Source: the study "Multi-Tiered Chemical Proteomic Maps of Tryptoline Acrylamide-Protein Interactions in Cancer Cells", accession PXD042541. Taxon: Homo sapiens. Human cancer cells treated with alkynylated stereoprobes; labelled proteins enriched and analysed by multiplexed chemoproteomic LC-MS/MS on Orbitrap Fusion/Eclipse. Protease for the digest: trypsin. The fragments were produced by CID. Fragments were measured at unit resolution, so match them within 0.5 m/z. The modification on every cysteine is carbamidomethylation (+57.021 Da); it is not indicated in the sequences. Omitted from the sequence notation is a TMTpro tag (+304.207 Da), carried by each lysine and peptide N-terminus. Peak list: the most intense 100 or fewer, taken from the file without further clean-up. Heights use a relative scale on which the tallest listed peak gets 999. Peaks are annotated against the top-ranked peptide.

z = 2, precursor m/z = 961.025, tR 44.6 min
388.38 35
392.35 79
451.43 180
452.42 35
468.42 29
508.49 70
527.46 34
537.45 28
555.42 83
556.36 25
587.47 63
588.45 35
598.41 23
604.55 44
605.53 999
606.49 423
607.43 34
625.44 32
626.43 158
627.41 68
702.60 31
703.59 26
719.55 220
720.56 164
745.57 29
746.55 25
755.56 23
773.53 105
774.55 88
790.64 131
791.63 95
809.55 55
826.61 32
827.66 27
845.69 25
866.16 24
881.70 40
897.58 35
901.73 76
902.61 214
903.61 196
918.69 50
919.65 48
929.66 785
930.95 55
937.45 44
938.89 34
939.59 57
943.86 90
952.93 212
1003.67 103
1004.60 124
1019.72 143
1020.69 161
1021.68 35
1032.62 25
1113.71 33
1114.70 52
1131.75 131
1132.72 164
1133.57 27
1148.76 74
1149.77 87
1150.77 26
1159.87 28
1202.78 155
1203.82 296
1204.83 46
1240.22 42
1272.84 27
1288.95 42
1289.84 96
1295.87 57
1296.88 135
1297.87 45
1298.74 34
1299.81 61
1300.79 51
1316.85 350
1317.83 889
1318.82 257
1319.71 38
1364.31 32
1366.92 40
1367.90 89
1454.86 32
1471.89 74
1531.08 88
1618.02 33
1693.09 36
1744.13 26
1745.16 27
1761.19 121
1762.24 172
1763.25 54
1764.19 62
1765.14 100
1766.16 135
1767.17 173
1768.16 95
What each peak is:
451.43	y1
508.49	y2
605.53	y3
719.55	y4
790.64	y5
918.69	y6
1019.72	y7
1148.76	y8
1295.87	y9
1366.92	y10
392.35	b1
555.42	b2
626.43	b3
773.53	b4
902.61	b5
1003.67	b6
1202.78	b8
1316.85	b9
587.47	y3-H2O
702.60	y4-NH3
901.73	y6-NH3
537.45	b2-H2O
755.56	b4-H2O
1113.71	b7-H2O
1114.70	b7-NH3
1299.81	b9-NH3
527.46	a2
598.41	a3
745.57	a4
1131.75	b7 or y8-NH3
952.93	parent-NH3^2
452.42	y1 M+1
556.36	b2 M+1
606.49	y3 M+1
627.41	b3 M+1
1300.79	b9-NH3 M+1
Ranked matches:
1. SYAFETQANPGK - high, 99%
Modifications: only the fixed ones; Molecular formula: C74[13C]14H135N17[15N]4O26; Monoisotopic mass: 1920.0238 Da; Protein: Rho GTPase-activating protein 30 (ARHGAP30, Q7Z6I6); Precursor neutral mass: 1920.035 Da; Residues the ladder does not order: none